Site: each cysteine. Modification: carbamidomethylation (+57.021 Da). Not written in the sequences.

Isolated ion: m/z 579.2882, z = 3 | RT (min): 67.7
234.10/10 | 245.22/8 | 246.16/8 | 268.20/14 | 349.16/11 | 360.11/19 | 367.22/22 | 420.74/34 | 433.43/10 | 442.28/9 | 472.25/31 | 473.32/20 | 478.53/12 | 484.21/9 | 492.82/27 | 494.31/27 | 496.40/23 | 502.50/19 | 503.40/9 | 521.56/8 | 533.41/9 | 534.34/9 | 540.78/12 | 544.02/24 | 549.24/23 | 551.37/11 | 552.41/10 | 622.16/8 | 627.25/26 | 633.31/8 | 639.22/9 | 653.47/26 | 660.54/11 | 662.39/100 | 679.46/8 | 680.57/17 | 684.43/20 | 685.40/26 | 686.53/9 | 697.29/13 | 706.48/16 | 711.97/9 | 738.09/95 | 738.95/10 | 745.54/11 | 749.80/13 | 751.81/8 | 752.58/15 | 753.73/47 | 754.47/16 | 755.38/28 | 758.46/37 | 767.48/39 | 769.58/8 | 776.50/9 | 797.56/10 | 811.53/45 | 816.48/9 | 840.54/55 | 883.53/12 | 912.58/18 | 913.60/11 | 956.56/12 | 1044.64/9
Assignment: ALT(fo)VPELTQQMFDSK
Est. probability: 0.55
Alternatives: (fo)-ALTVPELTQQMFDSK (0.30)
Too few site-determining ions to place the modification firmly.
Peak identities, taking the likeliest candidate: y2 = 234.10, y3 = 349.16, y4 = 496.40, y5 = 627.25, y6 = 755.38, y7 = 883.53, y7²⁺ = 442.28, y8²⁺ = 492.82, y9²⁺ = 549.24, y11²⁺ = 662.39, y12²⁺ = 711.97, y13²⁺ = 776.50, b6 = 639.22, b13²⁺ = 751.81, y13-H2O²⁺ = 767.48

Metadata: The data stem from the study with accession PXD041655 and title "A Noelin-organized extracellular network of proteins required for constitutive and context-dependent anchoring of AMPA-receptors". Species listed for the study: Mus musculus and Rattus norvegicus. Cleavage enzyme: trypsin. Fragmentation mode: CID. Expect fragment mass errors of up to 0.5 m/z.